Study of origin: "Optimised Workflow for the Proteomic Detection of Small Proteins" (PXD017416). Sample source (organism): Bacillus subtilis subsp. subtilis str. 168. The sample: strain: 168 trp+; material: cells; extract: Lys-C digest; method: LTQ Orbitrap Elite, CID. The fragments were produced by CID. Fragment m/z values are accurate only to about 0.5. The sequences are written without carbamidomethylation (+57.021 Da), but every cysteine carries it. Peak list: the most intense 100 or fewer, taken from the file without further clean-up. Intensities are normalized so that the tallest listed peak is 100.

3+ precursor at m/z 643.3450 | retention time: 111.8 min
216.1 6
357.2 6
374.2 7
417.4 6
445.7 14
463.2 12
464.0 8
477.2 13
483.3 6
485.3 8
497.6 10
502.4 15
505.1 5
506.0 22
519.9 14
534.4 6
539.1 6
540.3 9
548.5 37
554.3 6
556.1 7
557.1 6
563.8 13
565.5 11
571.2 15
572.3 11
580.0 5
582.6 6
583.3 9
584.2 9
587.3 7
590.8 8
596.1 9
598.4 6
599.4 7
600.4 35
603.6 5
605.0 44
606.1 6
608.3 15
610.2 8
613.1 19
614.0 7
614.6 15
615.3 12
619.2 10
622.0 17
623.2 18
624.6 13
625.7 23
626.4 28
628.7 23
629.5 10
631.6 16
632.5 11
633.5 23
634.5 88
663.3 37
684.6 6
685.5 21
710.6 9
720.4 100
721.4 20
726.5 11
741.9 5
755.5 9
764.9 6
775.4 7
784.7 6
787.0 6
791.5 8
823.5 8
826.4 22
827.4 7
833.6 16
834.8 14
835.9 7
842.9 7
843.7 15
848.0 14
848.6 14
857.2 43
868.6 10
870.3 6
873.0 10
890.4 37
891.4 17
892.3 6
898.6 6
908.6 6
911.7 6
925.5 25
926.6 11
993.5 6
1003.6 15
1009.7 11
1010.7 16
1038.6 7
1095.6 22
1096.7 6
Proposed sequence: TNPGLTK[+43.0058]AVIGLGWDTNK
Est. probability: 0.85
Not ruled out: nothing close
Mods: carbamylation on K7; Calculated monoisotopic mass: 1927.0163 Da; Bonds covered: 10 of 17; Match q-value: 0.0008; From protein: Uncharacterized protein YceE (yceE, O34384); Location: 16-33; Organism: Bacillus subtilis
Peaks accounted for: b2 216.1 | y8²⁺ 445.7 | y4 477.2 | b5 483.3 | y9²⁺ 502.4 | b10²⁺ 519.9 | b11²⁺ 548.5 | y11²⁺ 587.3 | b12²⁺ 605.0 | b13²⁺ 633.5 | y5 663.3 | y6 720.4 | y6 iso1 721.4 | b14²⁺ 726.5 | b7 755.5 | b8 826.4 | b8 iso1 827.4 | y7 833.6 | y16²⁺ 857.2 | y8 890.4 | y8 iso1 891.4 | b9 925.5 | b9 iso1 926.6 | y9 1003.6 | b10 1038.6 | b11 1095.6 | b11 iso1 1096.7